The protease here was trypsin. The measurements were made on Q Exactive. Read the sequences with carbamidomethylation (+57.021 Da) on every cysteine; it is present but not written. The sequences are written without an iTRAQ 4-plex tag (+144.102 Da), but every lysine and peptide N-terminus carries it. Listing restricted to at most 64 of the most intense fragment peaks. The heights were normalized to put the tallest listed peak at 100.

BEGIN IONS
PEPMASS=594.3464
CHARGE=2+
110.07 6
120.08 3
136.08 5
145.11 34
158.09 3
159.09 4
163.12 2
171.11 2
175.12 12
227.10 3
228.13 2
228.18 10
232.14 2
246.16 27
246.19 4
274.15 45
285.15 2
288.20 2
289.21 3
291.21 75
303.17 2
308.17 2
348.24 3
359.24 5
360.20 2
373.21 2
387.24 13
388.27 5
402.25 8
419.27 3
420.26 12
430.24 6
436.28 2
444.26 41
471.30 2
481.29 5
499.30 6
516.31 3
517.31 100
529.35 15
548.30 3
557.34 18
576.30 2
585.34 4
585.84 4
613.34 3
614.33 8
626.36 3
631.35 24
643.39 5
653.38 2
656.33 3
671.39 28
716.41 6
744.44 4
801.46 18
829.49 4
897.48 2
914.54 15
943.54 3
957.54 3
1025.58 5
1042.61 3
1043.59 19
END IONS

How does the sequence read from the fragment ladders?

Neutral mass 1186.678 Da (precursor m/z 594.3464, 2+).

y ions: C-terminus first, starting mass water plus a proton (19.018):
y1 291.21: +272.19 = K(+144.10)
y2 420.26: +129.05 = E
y3 517.31: +97.05 = P
y4 631.35: +114.04 = N
y5 744.44: +113.09 = L/I
y6 801.46: +57.02 = G
y7 914.54: +113.08 = L/I
What remains between the final y ion and the whole peptide (MH+)? 273.15 = E with the terminal +144.10

b ladder, starting at 1.007 for a proton, read from the N-terminus:
b1 274.15: +273.14 = E with the terminal +144.10
b2 387.24: +113.09 = L/I
b3 444.26: +57.02 = G
b4 557.34: +113.08 = L/I
b5 671.39: +114.05 = N
b7 897.48: +226.09 = tentatively E + P, order unknown
MH+ less water exceeds the last b ion by 272.19, corresponding to K(+144.10)

The peptide assignment is ELGLNPEK, for which the calculated mass is 1186.680 Da. The ladders do not distinguish L from I.

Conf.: firm, 99%
Peak annotations: 517.31: y3; 291.21: y1; 274.15: b1; 444.26: b3; 145.11: intact tag; 671.39: b5; 246.16: a1; 631.35: y4; 557.34: b4; 801.46: y6; 914.54: y7; 529.35: a4; 387.24: b2; 420.26: y2; 402.25: y2-H2O; 614.33: y4-NH3; 499.30: y3-H2O; 359.24: a2; 643.39: a5; 585.34: p-H2O^2; 585.84: p-NH3^2; 744.44: y5; 227.10: int PE; 613.34: y4-H2O; 285.15: int GLN; 897.48: b7; 171.11: int LG; 228.13: int LN; 653.38: b5-H2O